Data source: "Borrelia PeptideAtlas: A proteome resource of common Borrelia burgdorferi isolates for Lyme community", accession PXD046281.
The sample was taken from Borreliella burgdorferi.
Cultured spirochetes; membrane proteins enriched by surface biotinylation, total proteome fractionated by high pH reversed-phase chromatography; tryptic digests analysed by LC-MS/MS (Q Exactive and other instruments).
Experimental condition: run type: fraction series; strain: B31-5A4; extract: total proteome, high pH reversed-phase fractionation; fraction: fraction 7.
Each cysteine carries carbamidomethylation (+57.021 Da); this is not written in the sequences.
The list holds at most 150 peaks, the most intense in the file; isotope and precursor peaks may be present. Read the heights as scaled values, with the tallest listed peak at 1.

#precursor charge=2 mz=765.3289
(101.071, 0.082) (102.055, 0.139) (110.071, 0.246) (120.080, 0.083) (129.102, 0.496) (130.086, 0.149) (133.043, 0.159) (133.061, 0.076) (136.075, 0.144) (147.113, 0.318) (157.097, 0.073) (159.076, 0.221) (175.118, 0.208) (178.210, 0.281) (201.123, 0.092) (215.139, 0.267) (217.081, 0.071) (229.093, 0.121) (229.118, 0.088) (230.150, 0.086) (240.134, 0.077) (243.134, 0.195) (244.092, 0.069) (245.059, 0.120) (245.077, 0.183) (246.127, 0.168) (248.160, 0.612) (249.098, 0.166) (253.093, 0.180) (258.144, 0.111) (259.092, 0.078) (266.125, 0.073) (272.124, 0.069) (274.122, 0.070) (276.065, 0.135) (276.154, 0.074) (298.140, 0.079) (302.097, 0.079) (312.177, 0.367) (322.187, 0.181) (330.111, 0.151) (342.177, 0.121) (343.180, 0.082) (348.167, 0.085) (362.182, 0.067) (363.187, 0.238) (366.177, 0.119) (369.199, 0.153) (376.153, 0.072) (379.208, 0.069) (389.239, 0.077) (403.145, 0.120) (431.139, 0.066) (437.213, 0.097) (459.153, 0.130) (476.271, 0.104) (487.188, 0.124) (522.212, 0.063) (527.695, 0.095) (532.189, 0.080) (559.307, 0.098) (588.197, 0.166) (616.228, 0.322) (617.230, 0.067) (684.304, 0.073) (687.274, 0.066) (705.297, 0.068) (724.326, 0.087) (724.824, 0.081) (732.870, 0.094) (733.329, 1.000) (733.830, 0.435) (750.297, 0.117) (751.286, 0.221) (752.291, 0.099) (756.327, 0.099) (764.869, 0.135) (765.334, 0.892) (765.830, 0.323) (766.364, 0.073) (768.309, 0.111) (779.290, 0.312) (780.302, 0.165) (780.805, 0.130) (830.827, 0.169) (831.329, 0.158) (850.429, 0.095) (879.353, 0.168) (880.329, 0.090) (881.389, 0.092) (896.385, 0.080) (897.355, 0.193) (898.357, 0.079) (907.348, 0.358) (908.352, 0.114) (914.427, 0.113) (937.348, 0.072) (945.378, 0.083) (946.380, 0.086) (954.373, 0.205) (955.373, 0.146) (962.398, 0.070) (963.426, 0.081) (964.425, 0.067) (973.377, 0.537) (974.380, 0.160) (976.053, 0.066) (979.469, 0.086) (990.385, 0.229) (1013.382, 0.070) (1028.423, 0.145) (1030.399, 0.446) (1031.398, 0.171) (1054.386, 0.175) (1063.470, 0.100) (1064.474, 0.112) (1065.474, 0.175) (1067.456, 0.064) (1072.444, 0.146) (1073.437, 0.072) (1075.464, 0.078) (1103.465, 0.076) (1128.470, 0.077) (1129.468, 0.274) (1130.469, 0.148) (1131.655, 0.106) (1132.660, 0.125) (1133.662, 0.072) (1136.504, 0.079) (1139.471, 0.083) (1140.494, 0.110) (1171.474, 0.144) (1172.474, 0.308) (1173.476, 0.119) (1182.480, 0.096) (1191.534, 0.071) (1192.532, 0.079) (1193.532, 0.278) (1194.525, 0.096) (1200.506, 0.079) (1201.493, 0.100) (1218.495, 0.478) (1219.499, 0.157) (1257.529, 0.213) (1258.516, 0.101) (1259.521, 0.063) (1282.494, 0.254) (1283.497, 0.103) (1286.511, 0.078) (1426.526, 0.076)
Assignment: no peptide assigned
Observed mass: 1528.643 Da